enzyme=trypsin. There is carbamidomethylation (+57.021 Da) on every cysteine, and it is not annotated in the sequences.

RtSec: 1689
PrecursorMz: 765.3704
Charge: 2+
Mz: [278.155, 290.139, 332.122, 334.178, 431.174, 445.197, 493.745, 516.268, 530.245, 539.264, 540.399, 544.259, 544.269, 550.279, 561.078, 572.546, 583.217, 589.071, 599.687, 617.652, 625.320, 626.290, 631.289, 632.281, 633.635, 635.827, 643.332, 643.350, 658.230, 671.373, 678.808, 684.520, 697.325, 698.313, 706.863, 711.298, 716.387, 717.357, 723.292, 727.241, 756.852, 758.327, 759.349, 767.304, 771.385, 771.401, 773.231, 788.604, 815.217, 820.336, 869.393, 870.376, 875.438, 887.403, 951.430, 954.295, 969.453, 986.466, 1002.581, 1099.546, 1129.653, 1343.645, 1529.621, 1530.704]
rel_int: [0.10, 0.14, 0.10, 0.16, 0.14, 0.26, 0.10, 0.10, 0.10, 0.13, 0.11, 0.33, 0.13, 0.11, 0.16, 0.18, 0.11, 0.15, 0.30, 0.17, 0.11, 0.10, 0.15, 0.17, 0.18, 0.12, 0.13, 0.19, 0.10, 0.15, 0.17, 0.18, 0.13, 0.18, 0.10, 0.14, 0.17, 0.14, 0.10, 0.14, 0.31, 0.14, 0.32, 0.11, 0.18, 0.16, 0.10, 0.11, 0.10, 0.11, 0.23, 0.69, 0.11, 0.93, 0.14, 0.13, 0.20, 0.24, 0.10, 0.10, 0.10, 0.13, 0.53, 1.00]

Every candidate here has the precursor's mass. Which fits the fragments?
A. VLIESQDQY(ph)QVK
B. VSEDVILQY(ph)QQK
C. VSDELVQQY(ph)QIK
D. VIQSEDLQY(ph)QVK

VSDELVQQY(ph)QIK (C). b and y ions matched: 0 for A, 7 for B, 12 for C and 0 for D.

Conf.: 0.99
Identified fragments: b4 = 431.174, y7^2 = 493.745, a5 = 516.268, b5 = 544.259, y8^2 = 550.279, b6-H2O = 625.320, y4 = 631.289, b6 = 643.332, prec-H3PO4^2 = 716.387, prec-NH3^2 = 756.852, y5 = 759.349, b7 = 771.385, y6-NH3 = 870.376, y6 = 887.403, y7-NH3 = 969.453, y7 = 986.466, y8 = 1099.546, y10 = 1343.645